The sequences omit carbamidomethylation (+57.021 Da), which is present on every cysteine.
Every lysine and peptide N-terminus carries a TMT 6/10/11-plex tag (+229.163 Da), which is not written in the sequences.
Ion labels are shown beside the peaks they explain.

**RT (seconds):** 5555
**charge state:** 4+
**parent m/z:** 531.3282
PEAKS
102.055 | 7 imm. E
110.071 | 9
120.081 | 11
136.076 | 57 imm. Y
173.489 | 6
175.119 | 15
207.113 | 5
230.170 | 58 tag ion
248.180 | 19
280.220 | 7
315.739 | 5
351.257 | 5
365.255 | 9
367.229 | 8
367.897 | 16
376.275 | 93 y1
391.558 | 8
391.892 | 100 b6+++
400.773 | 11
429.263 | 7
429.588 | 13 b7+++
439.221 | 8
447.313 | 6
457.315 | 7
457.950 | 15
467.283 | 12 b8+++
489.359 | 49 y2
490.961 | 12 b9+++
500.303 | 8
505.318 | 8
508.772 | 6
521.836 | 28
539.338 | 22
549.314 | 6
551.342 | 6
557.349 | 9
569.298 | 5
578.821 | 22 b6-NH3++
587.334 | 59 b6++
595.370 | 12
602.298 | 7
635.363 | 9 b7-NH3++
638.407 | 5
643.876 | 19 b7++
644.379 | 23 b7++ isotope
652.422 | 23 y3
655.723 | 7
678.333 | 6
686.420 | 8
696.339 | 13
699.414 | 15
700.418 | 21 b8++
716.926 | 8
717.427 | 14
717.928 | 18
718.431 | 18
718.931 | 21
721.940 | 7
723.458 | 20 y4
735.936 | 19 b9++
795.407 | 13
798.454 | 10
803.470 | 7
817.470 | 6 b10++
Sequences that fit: {"KGEREDLIAYLK": "fairly confident, 95%"}
Chemical formula: C88[13C]12H167N20[15N]3O26 | Error: +3.3 ppm | Cleavages seen: 6 of 11 | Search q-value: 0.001 | From protein: Cytochrome c (CYCS, P62895) | Position in protein: 89-100

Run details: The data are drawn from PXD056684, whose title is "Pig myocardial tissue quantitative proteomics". The sample originates from Sus scrofa domesticus. The sample was digested using trypsin. Acquired on Orbitrap Fusion with HCD.